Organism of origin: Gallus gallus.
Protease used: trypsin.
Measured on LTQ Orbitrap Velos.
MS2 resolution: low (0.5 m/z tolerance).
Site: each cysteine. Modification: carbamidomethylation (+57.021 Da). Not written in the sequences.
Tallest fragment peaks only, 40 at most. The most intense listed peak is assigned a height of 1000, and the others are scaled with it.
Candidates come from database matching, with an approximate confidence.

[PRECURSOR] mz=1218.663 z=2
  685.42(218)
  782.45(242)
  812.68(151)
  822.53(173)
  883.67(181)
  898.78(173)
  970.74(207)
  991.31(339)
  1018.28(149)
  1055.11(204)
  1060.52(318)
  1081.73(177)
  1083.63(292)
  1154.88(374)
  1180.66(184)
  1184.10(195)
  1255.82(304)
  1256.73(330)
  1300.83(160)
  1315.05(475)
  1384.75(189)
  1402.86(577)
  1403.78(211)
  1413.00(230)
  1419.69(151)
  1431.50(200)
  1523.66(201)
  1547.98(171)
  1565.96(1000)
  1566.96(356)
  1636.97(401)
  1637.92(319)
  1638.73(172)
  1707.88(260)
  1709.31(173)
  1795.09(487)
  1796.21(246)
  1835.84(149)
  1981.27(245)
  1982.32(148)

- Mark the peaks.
  782.45  b(7)-H2O
883.67  y(8)
970.74  y(9)
991.31  y(18)^2+ or b(18)^2+
1055.11  y(19)^2+
1083.63  y(10)
1154.88  y(11)
1255.82  y(12)
1384.75  y(13)-H2O
1402.86  y(13)
1403.78  y(13) iso1
1547.98  y(14)-H2O
1565.96  y(14)
1566.96  y(14) iso1
1636.97  y(15)
1637.92  y(15) iso1
1707.88  y(16)
1795.09  y(17)
1796.21  y(17) iso1
1981.27  y(18) or b(18)

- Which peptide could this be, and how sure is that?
  DVLQWSAAYFTALSKGELLPVK (confidence 0.99)

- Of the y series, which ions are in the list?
  y8, y9, y10, y11, y12, y13, y14, y15, y16, y17 and y19.

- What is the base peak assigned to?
  The m/z 1565.96 peak is y(14), meaning the last 14 residues (YFTALSKGELLPVK), charge 1+.

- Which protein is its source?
  Ropporin-1-like protein (ROPN1L, A0A8V0X6B1), residues 58 to 79.

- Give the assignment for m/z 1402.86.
  mz=1402.86; ion=y(13); description=the last 13 residues (FTALSKGELLPVK), charge 1+